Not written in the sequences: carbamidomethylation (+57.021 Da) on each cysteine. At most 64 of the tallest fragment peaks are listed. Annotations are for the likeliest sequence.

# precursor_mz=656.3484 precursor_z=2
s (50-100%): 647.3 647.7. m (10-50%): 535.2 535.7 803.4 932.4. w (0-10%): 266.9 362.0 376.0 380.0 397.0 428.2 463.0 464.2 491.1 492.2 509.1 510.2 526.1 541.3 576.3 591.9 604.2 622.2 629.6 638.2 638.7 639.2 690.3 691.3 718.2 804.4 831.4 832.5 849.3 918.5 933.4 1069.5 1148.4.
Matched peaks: 362.0 [b3-H2O]; 380.0 [b3]; 463.0 [y5]; 464.2 [y5 M+1]; 491.1 [b4-H2O]; 492.2 [b4-H2O M+1]; 509.1 [b4]; 535.2 [y10^2+]; 576.3 [y6]; 591.9 [y11^2+]; 604.2 [b5-H2O]; 622.2 [b5]; 647.3 [parent-H2O^2+]; 690.3 [y7]; 691.3 [y7 M+1]; 718.2 [b6-H2O]; 803.4 [y8]; 804.4 [y8 M+1]; 831.4 [b7-H2O]; 832.5 [b7-H2O M+1]; 849.3 [b7]; 932.4 [y9]; 933.4 [y9 M+1]
Best hit: ELHELNLSTGAK
Estimated probability: 0.99
PTMs: none | Elemental formula: C56H94N16O20 | Monoisotopic mass: 1310.6830 Da | Precursor error: -0.6 ppm | Intensity explained: 64% | Residues the ladder does not order: S8-K12

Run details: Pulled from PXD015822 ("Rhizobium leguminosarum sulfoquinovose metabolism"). Biological source: Rhizobium cf. leguminosarum. Experimental condition: material: whole cell lysate; treatment: sulfoquinovose. The peptides result from digestion with trypsin. Spectra were recorded on LTQ Orbitrap Elite using CID fragmentation. MS2 resolution: low (0.5 m/z tolerance).